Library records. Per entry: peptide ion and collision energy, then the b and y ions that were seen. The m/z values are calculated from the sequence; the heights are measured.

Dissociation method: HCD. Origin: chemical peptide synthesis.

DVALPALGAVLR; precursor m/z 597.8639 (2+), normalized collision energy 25
215.103 ... 12% b2; 286.140 ... 57% b3; 398.756 ... 20% y8++; 399.224 ... 13% b4; 455.298 ... 6% y9++; 515.330 ... 5% y5; 628.414 ... 2% y6; 680.398 ... 1% b7; 699.451 ... 2% y7; 796.504 ... 100% y8;
909.588 ... 4% y9; 980.625 ... 8% y10

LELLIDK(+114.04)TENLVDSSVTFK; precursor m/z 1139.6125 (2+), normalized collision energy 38
147.113 ... 11% y1; 243.134 ... 100% b2; 294.181 ... 13% y2; 356.218 ... 68% b3; 395.229 ... 19% y3; 469.302 ... 14% b4; 494.297 ... 6% y4; 581.329 ... 5% y5; 668.361 ... 19% y6; 783.388 ... 19% y7;
882.457 ... 10% y8; 995.541 ... 6% y9; 1109.584 ... 5% y10; 1238.626 ... 6% y11; 1339.674 ... 10% y12; 1696.839 ... 3% y14

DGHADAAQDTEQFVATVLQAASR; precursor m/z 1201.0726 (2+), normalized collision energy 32
175.119 ... 17% y1; 262.151 ... 17% y2; 310.115 ... 100% b3; 333.188 ... 23% y3; 381.152 ... 66% b4; 404.225 ... 39% y4; 496.179 ... 91% b5; 532.284 ... 37% y5; 567.216 ... 88% b6; 620.247 ... 9% b12++;
638.253 ... 78% b7; 645.368 ... 66% y6; 744.436 ... 29% y7; 766.311 ... 42% b8; 845.484 ... 41% y8; 881.338 ... 45% b9; 916.521 ... 84% y9; 982.386 ... 11% b10; 1015.589 ... 44% y10; 1111.429 ... 18% b11;
1115.048 ... 26% y21++; 1143.559 ... 10% y22++; 1162.658 ... 38% y11; 1239.487 ... 19% b12; 1290.716 ... 31% y12; 1386.556 ... 16% b13; 1419.759 ... 20% y13; 1485.624 ... 21% b14; 1520.807 ... 43% y14; 1556.661 ... 6% b15;
1635.834 ... 43% y15; 1763.892 ... 32% y16; 1834.929 ... 31% y17; 1905.966 ... 17% y18

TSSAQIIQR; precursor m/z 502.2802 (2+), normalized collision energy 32
175.119 ... 22% y1; 189.087 ... 26% b2; 276.119 ... 3% b3; 303.178 ... 19% y2; 329.206 ... 2% y5++; 347.156 ... 3% b4; 364.724 ... 2% y6++; 416.262 ... 47% y3; 475.215 ... 3% b5; 529.346 ... 64% y4;
588.299 ... 1% b6; 657.404 ... 60% y5; 728.441 ... 47% y6; 815.473 ... 100% y7; 902.505 ... 17% y8

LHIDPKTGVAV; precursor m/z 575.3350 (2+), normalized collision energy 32
118.086 ... 6% y1; 189.123 ... 11% y2; 251.150 ... 100% b2; 364.234 ... 19% b3; 431.743 ... 1% b8++; 446.261 ... 7% y5; 479.261 ... 23% b4; 481.277 ... 3% b9++; 518.793 ... 23% y10++; 574.356 ... 3% y6;
671.409 ... 68% y7; 704.409 ... 2% b6; 786.436 ... 9% y8; 805.457 ... 1% b7; 862.478 ... 2% b8; 899.520 ... 14% y9; 961.547 ... 4% b9; 1032.584 ... 2% b10

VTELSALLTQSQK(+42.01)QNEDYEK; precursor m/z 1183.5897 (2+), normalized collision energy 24
147.113 ... 4% y1; 276.155 ... 13% y2; 330.166 ... 11% b3; 439.219 ... 18% y3; 443.250 ... 10% b4; 530.282 ... 4% b5; 554.246 ... 20% y4; 601.319 ... 33% b6; 683.288 ... 15% y5; 714.403 ... 58% b7;
797.331 ... 33% y6; 826.892 ... 3% y13++; 827.487 ... 44% b8; 918.952 ... 2% y15++; 925.390 ... 31% y7; 928.535 ... 12% b9; 962.468 ... 3% y16++; 1019.010 ... 9% y17++; 1056.594 ... 11% b10; 1095.495 ... 41% y8;
1143.626 ... 15% b11; 1223.554 ... 27% y9; 1310.586 ... 86% y10; 1438.645 ... 46% y11; 1441.790 ... 11% b13; 1539.692 ... 100% y12; 1569.848 ... 4% b14; 1652.776 ... 49% y13; 1765.860 ... 14% y14; 1836.897 ... 8% y15;
1923.929 ... 7% y16

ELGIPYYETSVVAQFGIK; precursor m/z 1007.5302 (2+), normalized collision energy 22
243.134 ... 3% b2; 300.155 ... 26% b3; 317.218 ... 2% y3; 413.239 ... 25% b4; 464.287 ... 3% y4; 592.345 ... 3% y5; 663.382 ... 7% y6; 673.356 ... 2% b6; 762.451 ... 6% y7; 801.414 ... 100% y14++;
836.419 ... 2% b7; 857.956 ... 4% y15++; 861.519 ... 2% y8; 886.467 ... 4% y16++; 948.551 ... 4% y9; 965.461 ... 2% b8; 1049.599 ... 6% y10; 1066.509 ... 2% b9; 1178.642 ... 9% y11; 1341.705 ... 9% y12;
1351.678 ... 2% b12; 1504.768 ... 3% y13; 1601.821 ... 99% y14

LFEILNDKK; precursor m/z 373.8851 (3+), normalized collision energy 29
147.113 ... 45% y1; 261.160 ... 21% b2; 275.208 ... 64% y2; 309.184 ... 9% y5++; 365.727 ... 4% y6++; 390.202 ... 26% b3; 430.248 ... 7% y7++; 503.286 ... 25% b4; 503.782 ... 15% y8++; 504.278 ... 67% y4;
617.362 ... 100% y5; 730.446 ... 75% y6; 859.488 ... 28% y7

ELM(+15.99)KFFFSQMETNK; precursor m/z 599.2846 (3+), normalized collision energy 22
147.113 ... 5% y1; 243.134 ... 9% b2; 261.156 ... 5% y2; 311.647 ... 9% y5++; 362.203 ... 18% y3; 375.676 ... 13% y6++; 390.169 ... 1% b3; 406.704 ... 3% b6++; 419.192 ... 23% y7++; 480.238 ... 5% b7++;
491.246 ... 45% y4; 492.726 ... 19% y8++; 523.754 ... 6% b8++; 566.261 ... 11% y9++; 587.784 ... 3% b9++; 622.286 ... 100% y5; 639.795 ... 2% y10++; 653.304 ... 4% b10++; 665.333 ... 3% b5; 703.842 ... 14% y11++;
750.345 ... 43% y6; 768.349 ... 2% b12++; 777.360 ... 35% y12++; 812.401 ... 12% b6; 833.902 ... 2% y13++; 837.377 ... 71% y7; 959.470 ... 6% b7; 984.445 ... 18% y8; 1046.502 ... 3% b8; 1131.514 ... 2% y9;
1174.560 ... 3% b9